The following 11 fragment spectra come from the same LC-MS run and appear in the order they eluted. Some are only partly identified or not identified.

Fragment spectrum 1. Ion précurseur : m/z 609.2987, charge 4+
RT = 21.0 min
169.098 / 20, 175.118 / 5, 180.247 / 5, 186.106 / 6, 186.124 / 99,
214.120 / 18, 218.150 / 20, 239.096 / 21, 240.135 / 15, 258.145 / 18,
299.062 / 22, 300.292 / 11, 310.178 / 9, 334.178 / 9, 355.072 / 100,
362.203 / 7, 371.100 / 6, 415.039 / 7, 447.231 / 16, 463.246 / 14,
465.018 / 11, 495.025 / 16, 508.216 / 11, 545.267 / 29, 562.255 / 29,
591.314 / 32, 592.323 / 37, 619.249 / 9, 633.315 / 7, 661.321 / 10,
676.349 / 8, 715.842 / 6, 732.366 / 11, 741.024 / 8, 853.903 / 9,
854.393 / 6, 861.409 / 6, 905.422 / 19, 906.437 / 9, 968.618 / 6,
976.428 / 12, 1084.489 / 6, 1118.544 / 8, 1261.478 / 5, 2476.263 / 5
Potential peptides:
1. NVSAVEKHQGEHNVNDNVTSQK	0.90
Elemental formula: C99H160N34O38 | Order not shown by the fragments: N1-V2, S3-K7, H8-H12, N15-D16, N17-V18, S20-K22
Explained peaks: 186.124 (a2), 905.422 (y8), 214.120 (b2), 258.145 (y2-NH3), 463.246 (y4), 853.903 (y15 2+), 1118.544 (y10), 676.349 (y6), 741.024 (y20 3+), 362.203 (y3), 715.842 (b13 2+)

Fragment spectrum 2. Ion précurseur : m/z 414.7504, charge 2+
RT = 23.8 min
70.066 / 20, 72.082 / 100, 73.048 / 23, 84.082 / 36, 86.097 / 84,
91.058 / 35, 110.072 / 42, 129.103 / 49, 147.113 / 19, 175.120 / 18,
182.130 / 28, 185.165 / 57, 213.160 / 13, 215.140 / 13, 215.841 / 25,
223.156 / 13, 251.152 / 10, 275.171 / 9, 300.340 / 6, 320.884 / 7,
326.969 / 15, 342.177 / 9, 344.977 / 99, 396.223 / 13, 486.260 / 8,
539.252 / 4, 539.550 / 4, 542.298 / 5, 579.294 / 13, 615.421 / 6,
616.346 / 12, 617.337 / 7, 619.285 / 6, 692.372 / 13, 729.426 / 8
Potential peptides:
1. VLNNIQK	0.45
2. VLLQNNK	0.05
Explained peaks, assuming the first: 72.082 (imm(V)), 86.097 (imm(L/I)), 185.165 (a2), 129.103 (y1-H2O), 84.082 (imm(K-NH3)), 147.113 (y1), 213.160 (b2), 616.346 (y5), 275.171 (y2), 342.177 (int. LNN), 729.426 (y6)

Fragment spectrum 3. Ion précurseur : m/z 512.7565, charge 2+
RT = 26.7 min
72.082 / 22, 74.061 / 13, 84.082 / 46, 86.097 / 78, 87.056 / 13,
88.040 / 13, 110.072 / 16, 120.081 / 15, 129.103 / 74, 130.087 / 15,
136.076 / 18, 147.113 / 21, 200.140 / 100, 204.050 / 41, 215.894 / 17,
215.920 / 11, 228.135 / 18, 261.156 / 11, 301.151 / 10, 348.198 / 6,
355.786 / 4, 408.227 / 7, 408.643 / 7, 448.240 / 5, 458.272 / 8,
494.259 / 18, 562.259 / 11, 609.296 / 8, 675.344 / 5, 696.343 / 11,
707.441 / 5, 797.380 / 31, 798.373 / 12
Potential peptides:
1. NITSSNFNK	0.95
Elemental formula: C43H69N13O16 | Order not shown by the fragments: N1-I2, T3-S4, S5-N6
Explained peaks: 200.140 (a2), 86.097 (imm(L/I)), 129.103 (y1-H2O), 84.082 (imm(K-NH3)), 797.380 (y7), 147.113 (y1), 228.135 (b2), 130.087 (y1-NH3), 120.081 (imm(F)), 74.061 (imm(T)), 87.056 (a1), 261.156 (y2), 609.296 (y5), 408.227 (y3)

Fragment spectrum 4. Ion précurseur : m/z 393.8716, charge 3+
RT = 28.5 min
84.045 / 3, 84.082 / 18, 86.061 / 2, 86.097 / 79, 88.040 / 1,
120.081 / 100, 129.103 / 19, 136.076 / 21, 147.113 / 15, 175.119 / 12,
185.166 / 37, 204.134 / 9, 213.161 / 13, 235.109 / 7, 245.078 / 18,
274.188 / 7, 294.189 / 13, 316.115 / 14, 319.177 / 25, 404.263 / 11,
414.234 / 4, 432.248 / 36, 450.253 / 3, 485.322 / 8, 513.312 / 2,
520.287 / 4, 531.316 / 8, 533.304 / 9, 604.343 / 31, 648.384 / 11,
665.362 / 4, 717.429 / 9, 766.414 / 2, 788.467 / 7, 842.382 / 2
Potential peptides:
1. FDEAIAETKR	0.95
Elemental formula: C51H82N14O18 | Order not shown by the fragments: F1-E3, T8-K9
Explained peaks: 120.081 (imm(F)), 86.097 (imm(L/I)), 604.343 (y5), 245.078 (int. DE), 84.082 (imm(K-NH3)), 316.115 (int. DEA), 175.119 (y1), 404.263 (y3), 717.429 (y6), 533.304 (y4), 235.109 (a2), 788.467 (y7), 84.045 (imm(E-H2O)), 450.253 (y8-H2O 2+), 88.040 (imm(D))

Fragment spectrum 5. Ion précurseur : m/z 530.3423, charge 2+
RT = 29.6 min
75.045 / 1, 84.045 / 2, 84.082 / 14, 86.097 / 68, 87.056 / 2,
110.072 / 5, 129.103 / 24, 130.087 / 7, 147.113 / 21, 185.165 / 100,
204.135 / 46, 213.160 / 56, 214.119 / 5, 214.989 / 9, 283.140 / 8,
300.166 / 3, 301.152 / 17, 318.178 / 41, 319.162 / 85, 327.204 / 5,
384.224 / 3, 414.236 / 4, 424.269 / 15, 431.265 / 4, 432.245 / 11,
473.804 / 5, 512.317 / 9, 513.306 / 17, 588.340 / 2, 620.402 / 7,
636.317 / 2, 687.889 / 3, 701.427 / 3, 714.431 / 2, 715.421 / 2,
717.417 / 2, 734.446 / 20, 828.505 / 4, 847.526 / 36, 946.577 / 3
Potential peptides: none found

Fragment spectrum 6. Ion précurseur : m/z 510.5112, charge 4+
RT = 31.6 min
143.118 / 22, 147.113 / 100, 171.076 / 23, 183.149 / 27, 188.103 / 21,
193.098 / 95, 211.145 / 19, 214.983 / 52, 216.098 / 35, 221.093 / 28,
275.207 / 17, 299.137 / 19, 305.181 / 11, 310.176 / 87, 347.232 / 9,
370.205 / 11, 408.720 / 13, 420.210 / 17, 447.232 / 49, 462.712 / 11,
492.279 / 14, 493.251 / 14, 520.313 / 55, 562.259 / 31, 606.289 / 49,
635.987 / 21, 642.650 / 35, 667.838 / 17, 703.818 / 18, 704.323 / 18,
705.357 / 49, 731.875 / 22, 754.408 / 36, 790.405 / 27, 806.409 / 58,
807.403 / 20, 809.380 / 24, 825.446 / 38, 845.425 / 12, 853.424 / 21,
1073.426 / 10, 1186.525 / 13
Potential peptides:
1. LGYNEKDKEHAYAPIYK	0.99
Elemental formula: C94H139N23O28 | Order not shown by the fragments: G2-Y3, N4-E5, D7-H10, Y12-A13, P14-I15
Explained peaks: 147.113 (y1), 310.176 (y2), 520.313 (y4), 705.357 (b6), 825.446 (y7), 754.408 (y6), 642.650 (y16 3+), 731.875 (y12 2+), 143.118 (a2), 853.424 (y14 2+), 667.838 (y11 2+)

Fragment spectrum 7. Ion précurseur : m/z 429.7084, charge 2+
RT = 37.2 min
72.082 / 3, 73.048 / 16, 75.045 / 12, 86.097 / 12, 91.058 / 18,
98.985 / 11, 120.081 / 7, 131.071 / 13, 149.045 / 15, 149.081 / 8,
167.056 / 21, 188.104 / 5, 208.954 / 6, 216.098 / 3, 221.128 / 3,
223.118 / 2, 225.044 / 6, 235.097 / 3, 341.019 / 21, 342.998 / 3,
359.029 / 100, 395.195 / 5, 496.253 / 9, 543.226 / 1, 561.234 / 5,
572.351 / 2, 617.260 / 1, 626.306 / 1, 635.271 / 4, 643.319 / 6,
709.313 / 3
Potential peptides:
1. NTFSFSR	0.50
Explained peaks: 496.253 (y4), 120.081 (imm(F)), 643.319 (y5), 188.104 (a2), 216.098 (b2), 626.306 (y5-NH3)

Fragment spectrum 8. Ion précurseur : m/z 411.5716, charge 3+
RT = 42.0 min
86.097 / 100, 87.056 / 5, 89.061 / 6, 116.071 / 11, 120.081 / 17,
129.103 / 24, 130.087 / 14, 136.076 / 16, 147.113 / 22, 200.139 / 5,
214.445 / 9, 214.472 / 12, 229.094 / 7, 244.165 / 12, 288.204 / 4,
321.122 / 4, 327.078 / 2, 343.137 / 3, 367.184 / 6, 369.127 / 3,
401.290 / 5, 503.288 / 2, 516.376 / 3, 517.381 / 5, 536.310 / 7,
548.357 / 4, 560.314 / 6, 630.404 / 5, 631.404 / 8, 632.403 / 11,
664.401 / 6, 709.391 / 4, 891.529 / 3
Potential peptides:
1. INNNIKEFLK	0.95
Elemental formula: C56H93N15O16 | Order not shown by the fragments: N4-I5, E7-L9
Explained peaks: 86.097 (imm(L/I)), 129.103 (y1-H2O), 147.113 (y1), 120.081 (imm(F)), 130.087 (y1-NH3), 536.310 (y4), 229.094 (int. NN), 560.314 (y9 2+), 664.401 (y5), 87.056 (imm(N)), 200.139 (a2), 891.529 (y7), 343.137 (int. NNN), 503.288 (y8 2+)

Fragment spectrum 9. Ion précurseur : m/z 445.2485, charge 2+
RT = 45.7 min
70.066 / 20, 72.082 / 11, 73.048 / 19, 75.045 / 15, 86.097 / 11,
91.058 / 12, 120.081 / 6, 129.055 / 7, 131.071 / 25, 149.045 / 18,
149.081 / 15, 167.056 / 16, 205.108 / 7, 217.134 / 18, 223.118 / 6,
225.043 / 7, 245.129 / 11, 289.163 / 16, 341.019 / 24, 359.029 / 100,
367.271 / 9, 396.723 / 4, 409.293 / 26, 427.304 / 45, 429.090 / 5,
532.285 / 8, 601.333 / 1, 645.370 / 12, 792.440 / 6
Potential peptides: unidentified

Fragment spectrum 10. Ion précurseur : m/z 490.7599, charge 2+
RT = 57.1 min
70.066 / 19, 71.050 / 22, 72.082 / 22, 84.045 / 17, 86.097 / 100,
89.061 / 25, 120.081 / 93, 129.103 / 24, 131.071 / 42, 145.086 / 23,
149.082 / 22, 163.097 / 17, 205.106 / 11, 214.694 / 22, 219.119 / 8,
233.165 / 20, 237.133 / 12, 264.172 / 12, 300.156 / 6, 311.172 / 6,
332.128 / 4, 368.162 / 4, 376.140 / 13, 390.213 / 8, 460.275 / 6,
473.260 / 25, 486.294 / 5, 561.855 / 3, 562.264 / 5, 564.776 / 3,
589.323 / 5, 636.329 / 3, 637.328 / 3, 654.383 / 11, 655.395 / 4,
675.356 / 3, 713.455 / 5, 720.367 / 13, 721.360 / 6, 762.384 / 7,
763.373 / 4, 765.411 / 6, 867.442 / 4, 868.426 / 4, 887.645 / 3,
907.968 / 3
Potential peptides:
1. LFMEALEK	0.75
Explained peaks: 86.097 (imm(L/I)), 120.081 (imm(F)), 129.103 (y1-H2O), 233.165 (a2), 84.045 (imm(E-H2O)), 720.367 (y6), 460.275 (y4), 589.323 (y5), 332.128 (int. MEA), 867.442 (y7)

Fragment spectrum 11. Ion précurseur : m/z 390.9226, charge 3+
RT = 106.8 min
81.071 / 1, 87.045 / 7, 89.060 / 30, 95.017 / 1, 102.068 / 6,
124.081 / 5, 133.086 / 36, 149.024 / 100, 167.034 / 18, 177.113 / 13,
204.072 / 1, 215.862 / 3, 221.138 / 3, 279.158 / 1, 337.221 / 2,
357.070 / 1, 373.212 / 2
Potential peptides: unassigned

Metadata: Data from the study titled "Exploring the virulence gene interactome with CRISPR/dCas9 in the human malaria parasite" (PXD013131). The analysed material came from Plasmodium falciparum 3D7. The study identifies proteins associated with var virulence gene regulatory elements in Plasmodium falciparum by targeting a tagged, catalytically inactive Cas9 to var promoters or introns, cross-linking, and immunoprecipitating chromatin for label-free proteomics. A non-targeted dCas9 strain served as background control, with replicate immunoprecipitations per strain. Sample conditions: strain: 3D7. Cleaved with trypsin. MS instrument: Q Exactive HF-X | fragmentation: HCD.